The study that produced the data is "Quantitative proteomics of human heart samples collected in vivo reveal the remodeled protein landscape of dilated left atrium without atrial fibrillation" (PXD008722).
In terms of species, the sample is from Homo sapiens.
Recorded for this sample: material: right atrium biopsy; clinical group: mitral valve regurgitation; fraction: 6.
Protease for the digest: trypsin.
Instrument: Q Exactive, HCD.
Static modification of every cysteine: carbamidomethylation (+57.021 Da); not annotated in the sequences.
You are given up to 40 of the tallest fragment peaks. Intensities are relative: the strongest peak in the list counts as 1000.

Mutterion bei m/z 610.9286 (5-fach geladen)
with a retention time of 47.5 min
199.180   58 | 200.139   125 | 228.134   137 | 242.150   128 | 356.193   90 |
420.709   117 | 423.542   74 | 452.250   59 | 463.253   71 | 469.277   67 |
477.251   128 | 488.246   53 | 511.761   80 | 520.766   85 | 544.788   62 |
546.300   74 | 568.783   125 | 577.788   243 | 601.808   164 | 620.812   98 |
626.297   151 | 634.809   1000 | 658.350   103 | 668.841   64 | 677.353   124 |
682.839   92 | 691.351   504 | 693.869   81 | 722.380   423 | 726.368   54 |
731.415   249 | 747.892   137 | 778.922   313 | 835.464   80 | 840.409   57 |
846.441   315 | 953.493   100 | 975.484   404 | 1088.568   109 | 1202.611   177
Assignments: 546.300 y5 | 731.415 y7 +GK | 846.441 y8 +N(deam) | 975.484 y9 +E | 488.246 y9++ | 1088.568 y10 +I | 544.788 y10++ | 1202.611 y11 +N | 601.808 y11++ | 658.350 y12++ +I | 693.869 y13++ +A | 722.380 y14++ +G | 778.922 y15++ +I | 835.464 y16++ +L | 726.368 b6 | 840.409 b7 +N | 420.709 b7++ | 953.493 b8 +I | 477.251 b8++ | 520.766 b9++ +S | 577.788 b10++ +N | 634.809 b11++ +N | 423.542 b11+++ | 691.351 b12++ +L | 747.892 b13++ +L | 511.761 b9-H2O++ | 568.783 b10-H2O++ | 626.297 b11-NH3++ | 682.839 b12-NH3++ | 200.139 internal KA | 228.134 internal NI | 242.150 internal IGA | 356.193 internal GAIN
Suggested sequence: FRGHLDNISNNLLIGAINIEN(deam)GKANSVR (firm)
Elemental formula: C131H216N42O42 | Calculated mass: 3049.6057 Da | Matched intensity: 92% | Protein match: Aconitate hydratase, mitochondrial (ACO2, Q99798) | Residues: 606-633 | Organism: Homo sapiens | Precursor neutral mass: 3049.607 Da